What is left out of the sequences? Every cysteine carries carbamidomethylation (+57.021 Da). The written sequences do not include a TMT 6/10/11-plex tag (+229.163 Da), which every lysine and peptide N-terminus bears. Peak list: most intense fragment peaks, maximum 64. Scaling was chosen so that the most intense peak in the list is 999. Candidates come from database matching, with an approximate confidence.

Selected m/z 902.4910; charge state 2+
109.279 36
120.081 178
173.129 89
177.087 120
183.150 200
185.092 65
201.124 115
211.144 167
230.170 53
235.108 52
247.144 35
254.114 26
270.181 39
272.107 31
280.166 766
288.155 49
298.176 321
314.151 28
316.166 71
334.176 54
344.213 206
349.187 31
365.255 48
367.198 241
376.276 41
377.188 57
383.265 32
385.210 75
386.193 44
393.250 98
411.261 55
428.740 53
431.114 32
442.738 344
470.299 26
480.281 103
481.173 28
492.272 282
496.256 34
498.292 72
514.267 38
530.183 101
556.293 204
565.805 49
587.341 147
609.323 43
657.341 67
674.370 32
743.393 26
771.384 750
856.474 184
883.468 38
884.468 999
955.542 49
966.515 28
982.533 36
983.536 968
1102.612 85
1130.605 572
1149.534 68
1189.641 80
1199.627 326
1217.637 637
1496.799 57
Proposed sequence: NPDTNIVFSPLSISA - 0.99
Modified residues: only the fixed ones; Calculated mass: 1802.9617 Da; Cleavages seen: 9 of 14; Precursor neutral mass: 1802.967 Da; Peptide ends: one end was not made by the enzyme
Peak identities:
177.087  y2
587.341  y6
674.370  y7
344.213  b1
556.293  b3
657.341  b4
771.384  b5
884.468  b6
983.536  b7
1130.605  b8
1217.637  b9
966.515  b7-NH3
1199.627  b9-H2O
1496.799  b12-H2O
743.393  a5
856.474  a6
955.542  a7
1102.612  a8
1189.641  a9
173.129  internal-LS-CO
183.150  internal-PL-CO
185.092  internal-SP
201.124  internal-LS
211.144  internal-PL
235.108  internal-FS
247.144  internal-VF
280.166  internal-SPL-H2O
288.155  internal-SIS
298.176  internal-SPL
316.166  internal-VFS-H2O
334.176  internal-VFS
385.210  internal-SPLS
411.261  internal-PLSI
498.292  internal-PLSIS
120.081  Imm-F
230.170  tag ion

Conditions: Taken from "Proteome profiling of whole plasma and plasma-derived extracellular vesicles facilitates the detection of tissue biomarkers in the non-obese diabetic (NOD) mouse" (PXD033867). Biological source: Mus musculus. Sample details: strain: NOD; fraction: HiRIEF fraction 02. Enzyme: trypsin. Recorded with HCD fragmentation (instrument: Q Exactive HF).